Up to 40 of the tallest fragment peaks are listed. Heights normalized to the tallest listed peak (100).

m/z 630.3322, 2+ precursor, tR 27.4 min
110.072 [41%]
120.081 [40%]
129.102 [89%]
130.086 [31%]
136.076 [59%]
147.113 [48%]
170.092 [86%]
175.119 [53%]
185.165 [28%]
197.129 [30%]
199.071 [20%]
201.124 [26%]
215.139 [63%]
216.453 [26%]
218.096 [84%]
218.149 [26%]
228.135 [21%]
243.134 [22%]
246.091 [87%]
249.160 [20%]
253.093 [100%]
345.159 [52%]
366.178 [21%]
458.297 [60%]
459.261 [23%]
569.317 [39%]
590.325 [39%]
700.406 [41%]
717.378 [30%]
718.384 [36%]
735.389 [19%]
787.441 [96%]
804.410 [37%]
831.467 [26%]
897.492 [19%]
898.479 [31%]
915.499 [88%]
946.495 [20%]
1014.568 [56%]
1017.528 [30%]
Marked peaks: 175.119 y1 | 700.406 y7 | 787.441 y8 | 915.499 y9 | 1014.568 y10 | 246.091 b2 | 345.159 b3 | 897.492 y9-H2O | 898.479 y9-NH3 | 218.096 a2 | 228.135 GLG internal
Likeliest peptide: NMVQSAGLGNLR (prob. 99%)
Molecular formula: C51H90N18O17S
Precursor error: +3.7 ppm
Backbone bonds with an ion: 5 of 11
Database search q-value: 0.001
From protein: Solute carrier family 12 (EmuJ_000080600, A0A087VXN7)
Precursor neutral mass: 1258.650 Da
Residues whose order the peaks leave open: N1-M2, A6-L11

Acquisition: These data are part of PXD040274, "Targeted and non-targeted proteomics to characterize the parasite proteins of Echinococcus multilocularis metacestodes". The sample was prepared from Echinococcus multilocularis. Sample details: material: metacestode vesicle tissue; method: nanoLC C18, Q Exactive, data-dependent label-free. For digestion, trypsin was used. How were the ions fragmented? By HCD.